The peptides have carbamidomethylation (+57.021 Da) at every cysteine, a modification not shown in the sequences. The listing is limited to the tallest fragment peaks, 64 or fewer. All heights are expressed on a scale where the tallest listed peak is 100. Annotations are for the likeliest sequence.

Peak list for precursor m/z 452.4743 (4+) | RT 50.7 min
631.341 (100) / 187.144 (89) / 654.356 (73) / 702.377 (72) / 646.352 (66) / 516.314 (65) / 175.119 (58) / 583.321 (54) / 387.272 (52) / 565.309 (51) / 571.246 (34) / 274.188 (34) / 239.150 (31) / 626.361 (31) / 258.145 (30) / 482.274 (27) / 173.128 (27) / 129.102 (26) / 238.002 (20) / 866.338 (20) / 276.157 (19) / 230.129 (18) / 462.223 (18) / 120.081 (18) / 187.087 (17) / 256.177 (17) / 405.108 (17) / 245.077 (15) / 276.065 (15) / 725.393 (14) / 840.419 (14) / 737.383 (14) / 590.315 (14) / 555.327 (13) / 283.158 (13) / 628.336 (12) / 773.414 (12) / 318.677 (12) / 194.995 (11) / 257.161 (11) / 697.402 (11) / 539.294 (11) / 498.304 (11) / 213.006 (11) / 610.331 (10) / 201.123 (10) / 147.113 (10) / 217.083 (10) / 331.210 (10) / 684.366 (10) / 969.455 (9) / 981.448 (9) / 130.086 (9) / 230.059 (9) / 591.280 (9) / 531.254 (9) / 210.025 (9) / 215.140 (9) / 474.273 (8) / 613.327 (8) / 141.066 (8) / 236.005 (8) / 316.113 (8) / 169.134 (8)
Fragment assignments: [(120.081, "immonium F"), (175.119, "y1"), (474.273, "b4"), (531.254, "y5")]
Possible identities:
- RLGFTDDEVSRPGSDR (prob. 60%)
Looks chimeric with: VRPETAADEIVR, 3+, precursor 452.58. Ions: b2 256.177, y2 274.188, y3 387.272, b4 482.274, y4 516.314, b5 583.321, y5 631.341, b6 654.356, y6 702.377, b7 725.393, y7 773.414, b8 840.419

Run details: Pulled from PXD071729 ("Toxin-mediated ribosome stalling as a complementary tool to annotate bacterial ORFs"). The sample was obtained from Mycobacterium tuberculosis H37Rv. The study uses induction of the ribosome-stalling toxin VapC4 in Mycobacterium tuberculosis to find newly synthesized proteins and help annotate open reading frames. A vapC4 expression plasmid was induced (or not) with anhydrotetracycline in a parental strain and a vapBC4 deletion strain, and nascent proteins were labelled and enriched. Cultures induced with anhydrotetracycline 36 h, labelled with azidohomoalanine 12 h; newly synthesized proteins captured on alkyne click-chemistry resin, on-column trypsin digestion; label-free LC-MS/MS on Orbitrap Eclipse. Digestion protease: trypsin. Spectrometer: Orbitrap Eclipse.